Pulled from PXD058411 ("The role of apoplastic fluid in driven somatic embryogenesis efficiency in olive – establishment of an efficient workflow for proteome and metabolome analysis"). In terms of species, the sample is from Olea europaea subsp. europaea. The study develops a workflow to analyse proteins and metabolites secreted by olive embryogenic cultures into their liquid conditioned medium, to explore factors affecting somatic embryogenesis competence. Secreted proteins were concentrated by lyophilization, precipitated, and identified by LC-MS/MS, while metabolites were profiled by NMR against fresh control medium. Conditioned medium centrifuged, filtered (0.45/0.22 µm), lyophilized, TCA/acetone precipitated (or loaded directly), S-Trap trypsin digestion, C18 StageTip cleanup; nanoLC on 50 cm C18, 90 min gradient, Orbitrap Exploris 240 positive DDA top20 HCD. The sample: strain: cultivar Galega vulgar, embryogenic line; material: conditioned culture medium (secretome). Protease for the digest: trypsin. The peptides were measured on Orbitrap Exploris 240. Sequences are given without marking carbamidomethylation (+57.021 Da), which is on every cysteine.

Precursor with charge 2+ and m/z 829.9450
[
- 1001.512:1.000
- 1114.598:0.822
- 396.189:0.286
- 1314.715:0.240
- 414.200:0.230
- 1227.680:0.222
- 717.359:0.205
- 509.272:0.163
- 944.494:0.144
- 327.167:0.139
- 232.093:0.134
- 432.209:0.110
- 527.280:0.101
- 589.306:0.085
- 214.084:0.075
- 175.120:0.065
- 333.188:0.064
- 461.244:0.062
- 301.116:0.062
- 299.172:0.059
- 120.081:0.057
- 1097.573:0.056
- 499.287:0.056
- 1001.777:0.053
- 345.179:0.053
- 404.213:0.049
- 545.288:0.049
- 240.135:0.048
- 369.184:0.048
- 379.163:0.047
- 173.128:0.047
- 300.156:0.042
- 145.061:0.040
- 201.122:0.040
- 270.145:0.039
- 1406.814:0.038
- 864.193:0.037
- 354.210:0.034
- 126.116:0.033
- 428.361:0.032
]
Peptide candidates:
1) SGSLSIIGNIQQQGTR - 99%
Molecular formula: C68H119N23O25; Mass error: +0.4 ppm; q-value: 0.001; Protein match: ASPARTIC PROTEASE IN GUARD CELL 1-like (OLEA9_A087094, A0A8S0S7R2); Location: 451-466; Organism: Olea europaea; Measured neutral mass: 1657.875 Da; Cleavage: one end was not made by the enzyme
Marked peaks:
  145.061 b2+
  173.128 internal-SL-CO
  175.120 y1+
  201.122 internal-SL
  214.084 b3-H2O+
  232.093 b3+
  327.167 b4-H2O+
  333.188 y3+
  345.179 b4+
  404.213 a5+
  414.200 b5-H2O+
  432.209 b5+
  461.244 y4+
  527.280 b6-H2O+
  545.288 b6+
  589.306 y5+
  717.359 y6+
  944.494 y8+
  1001.512 y9+
  1097.573 y10-NH3+
  1114.598 y10+
  1227.680 y11+
  1314.715 y12+